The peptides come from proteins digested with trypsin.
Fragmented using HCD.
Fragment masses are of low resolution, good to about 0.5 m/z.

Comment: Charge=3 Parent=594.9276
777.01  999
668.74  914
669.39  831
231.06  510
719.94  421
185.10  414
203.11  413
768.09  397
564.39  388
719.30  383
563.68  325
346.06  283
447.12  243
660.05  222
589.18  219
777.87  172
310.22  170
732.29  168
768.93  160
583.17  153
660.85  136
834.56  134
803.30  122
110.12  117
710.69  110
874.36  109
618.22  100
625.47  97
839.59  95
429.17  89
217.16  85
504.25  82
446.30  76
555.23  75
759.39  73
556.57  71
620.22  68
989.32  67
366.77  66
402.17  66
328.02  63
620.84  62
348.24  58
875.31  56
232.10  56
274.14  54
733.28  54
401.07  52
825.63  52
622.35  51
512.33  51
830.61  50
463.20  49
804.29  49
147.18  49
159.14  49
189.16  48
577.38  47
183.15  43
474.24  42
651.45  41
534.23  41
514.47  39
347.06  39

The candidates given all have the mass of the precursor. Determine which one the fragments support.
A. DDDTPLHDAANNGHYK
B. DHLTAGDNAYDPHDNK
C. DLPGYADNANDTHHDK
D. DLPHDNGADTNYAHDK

Option A.

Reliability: near certain
Peak annotations:
- H immonium, 110.12
- y1, 147.18
- a2, 203.11
- b2, 231.06
- y2, 310.22
- b3-H2O, 328.02
- b3, 346.06
- y6++, 366.77
- y7++, 402.17
- b4 or y3, 447.12
- y4, 504.25
- y10++, 563.68
- b11++, 583.17
- precursor-H2O+++, 589.18
- y5, 618.22
- y11++, 620.22
- b13++ or y12++, 668.74
- y13++, 719.30
- y6, 732.29
- y6 iso1, 733.28
- y14++, 777.01
- y7, 803.30
- y7 iso1, 804.29
- y15++, 834.56
- y8, 874.36
- y8 iso1, 875.31
- y9, 989.32